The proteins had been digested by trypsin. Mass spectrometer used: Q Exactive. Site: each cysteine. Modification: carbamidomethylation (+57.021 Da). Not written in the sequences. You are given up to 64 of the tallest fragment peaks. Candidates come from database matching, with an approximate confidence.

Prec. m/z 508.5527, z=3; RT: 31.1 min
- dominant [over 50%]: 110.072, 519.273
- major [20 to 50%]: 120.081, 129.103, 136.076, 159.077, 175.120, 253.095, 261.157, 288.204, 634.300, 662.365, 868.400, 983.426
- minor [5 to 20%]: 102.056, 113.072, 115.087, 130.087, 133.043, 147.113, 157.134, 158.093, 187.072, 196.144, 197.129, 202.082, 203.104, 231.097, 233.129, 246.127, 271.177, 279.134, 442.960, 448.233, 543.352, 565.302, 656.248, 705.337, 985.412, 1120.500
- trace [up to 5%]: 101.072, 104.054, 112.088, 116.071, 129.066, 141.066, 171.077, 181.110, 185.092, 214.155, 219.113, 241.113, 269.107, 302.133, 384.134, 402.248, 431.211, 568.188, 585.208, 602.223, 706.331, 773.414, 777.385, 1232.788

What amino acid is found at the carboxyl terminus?
Arginine (R)

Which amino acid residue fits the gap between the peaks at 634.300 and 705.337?
The residue matching the gap of 71.037 is alanine (A), residue mass 71.037.

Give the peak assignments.
110.072  imm H
519.273  y_4+
136.076  imm Y
983.426  y_8+
175.120  y_1+
634.300  y_5+
868.400  y_7+
159.077  b_2+
253.095  int(HD)
288.204  y_2+
448.233  y_3+
202.082  int(SN)
133.043  imm C(cam)
705.337  y_6+
158.093  y_1-NH3+
656.248  b_6+
187.072  int(AD)
271.177  y_2-NH3+
384.134  int(MHD)
141.066  b_2-H2O+
269.107  int(MH)
104.054  imm M
431.211  y_3-NH3+
241.113  int(MH-CO)
112.088  imm R-NH3

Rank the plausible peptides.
{"ASNMHDYADACIR": 0.99}